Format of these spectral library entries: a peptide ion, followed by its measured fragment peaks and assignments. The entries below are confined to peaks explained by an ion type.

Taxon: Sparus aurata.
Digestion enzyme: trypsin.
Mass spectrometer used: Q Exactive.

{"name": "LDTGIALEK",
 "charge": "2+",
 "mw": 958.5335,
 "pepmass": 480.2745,
 "mz": [74.061,84.081,86.097,102.055,129.102,130.086,147.112,157.133,159.076,185.128,201.123,215.138,217.081,229.118,242.149,243.133,258.144,272.160,274.102,276.154,343.197,389.238,414.725,460.277,630.380,731.424,846.462],
 "height": [35,39,1000,24,70,47,101,74,55,29,198,45,24,184,43,69,47,35,31,36,41,50,25,86,57,97,29],
 "annotation": ["imm. T","imm. K-NH3","imm. L/I","imm. E","y1-H2O","y1-NH3","y1","IA-CO internal","TG internal","IA internal","a2","LE-CO internal","DT internal","b2","GIA internal","LE internal","y2-H2O","TGI internal","DTG internal","y2","TGIA internal","y3","y8-H2O^2+","y4","y6","y7","y8"]}
Est. probability: 99%

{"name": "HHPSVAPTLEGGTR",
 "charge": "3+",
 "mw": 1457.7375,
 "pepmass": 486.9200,
 "mz": [102.055,110.071,157.097,158.092,159.113,167.081,169.097,171.113,175.119,181.097,185.092,187.107,187.144,197.128,199.108,215.139,221.103,230.108,235.118,243.134,247.130,259.140,270.637,275.124,284.160,315.161,333.187,355.197,373.182,390.209,405.207,415.721,441.200,459.209,492.255,500.774,501.241,519.251,530.282,540.267,558.277,592.816,601.323,629.314,632.334,715.368,733.382,809.404,812.423,827.414,830.434,883.458,901.470],
 "height": [66,342,119,65,40,48,62,187,283,168,160,55,40,77,122,55,67,57,71,40,121,39,49,1000,74,78,56,68,57,688,42,153,117,172,53,68,110,728,66,86,234,84,92,559,484,64,671,187,191,72,437,42,55],
 "annotation": ["imm. E","imm. H","PS-CO internal","y1-NH3","SV-CO internal","PS-H2O internal","AP internal","VA internal","y1","PT-H2O internal","PS internal","SV internal","TL-CO internal","TL-H2O internal","PT internal","TL internal","b4-H2O^2+","b4^2+","HP internal","LE internal","a2","y2-NH3","b5-H2O^2+","b2","PSV internal","b6^2+","y3","PSVA internal","y4-NH3","y4","b8-H2O^2+","y8^2+","b4-H2O","b4","y10-NH3^2+","y10^2+","y5-H2O","y5","a5","b5-H2O","b5","y12^2+","a6","b6","y6","y7-H2O","y7","b8-H2O","y8-H2O","b8","y8","y9-H2O","y9"]}
Est. probability: 99%

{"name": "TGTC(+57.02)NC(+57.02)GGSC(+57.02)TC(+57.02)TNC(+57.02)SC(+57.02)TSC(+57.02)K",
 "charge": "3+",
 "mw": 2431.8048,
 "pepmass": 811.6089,
 "mz": [216.099,220.076,230.060,234.091,244.076,248.071,260.125,262.086,275.081,289.133,307.144,358.119,376.129,389.124,394.177,402.146,420.155,435.112,451.663,477.214,495.225,516.189,517.174,534.198,536.161,639.223,655.256,677.202,694.231,733.240,742.287,751.252,790.263,791.255,808.273,877.295,885.293,895.308,902.319,999.333,1016.362,1037.320,1055.336,1099.397,1100.387,1117.410,1138.373,1156.390,1260.415,1277.441,1361.462,1378.486],
 "height": [80,48,54,178,68,177,107,256,250,54,484,66,190,48,673,104,136,44,47,56,517,119,75,272,51,55,490,98,159,55,1000,101,167,109,127,236,57,174,800,212,854,95,78,63,161,780,128,69,171,354,59,164],
 "annotation": ["TN internal","SC(+57.02)-CO internal","SC(+57.02)-H2O internal","TC(+57.02)-CO internal","TC(+57.02)-H2O internal","SC(+57.02) internal","b3","TC(+57.02) internal","C(+57.02)N internal","y2-H2O","y2","TC(+57.02)N-H2O internal","TC(+57.02)N internal","NC(+57.02)GG internal","y3","b4-H2O","b4","C(+57.02)NC(+57.02) internal","y7^2+","y4-H2O","y4","b5-H2O","b5-NH3","b5","TC(+57.02)NC(+57.02) internal","y10^2+","y5","b6-NH3","b6","b7-H2O","y6","b7","b8-H2O","b8-NH3","b8","b9-H2O","y7-NH3","b9","y7","y8-NH3","y8","b10-H2O","b10","y9-H2O","y9-NH3","y9","b11-H2O","b11","y10-NH3","y10","y11-NH3","y11"]}
Est. probability: 99%

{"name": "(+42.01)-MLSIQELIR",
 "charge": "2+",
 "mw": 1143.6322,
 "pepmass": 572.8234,
 "mz": [86.097,104.053,146.063,173.129,175.119,201.124,287.141,288.202,356.162,401.286,442.264,530.328,641.356,658.387,771.470,858.500],
 "height": [1000,101,80,77,128,94,70,91,105,134,113,145,126,449,251,383],
 "annotation": ["imm. L/I","imm. M","a1","LS-CO internal","y1","LS internal","b2","y2","b3-H2O","y3","LSIQ internal","y4","y5-NH3","y5","y6","y7"]}
Est. probability: 99%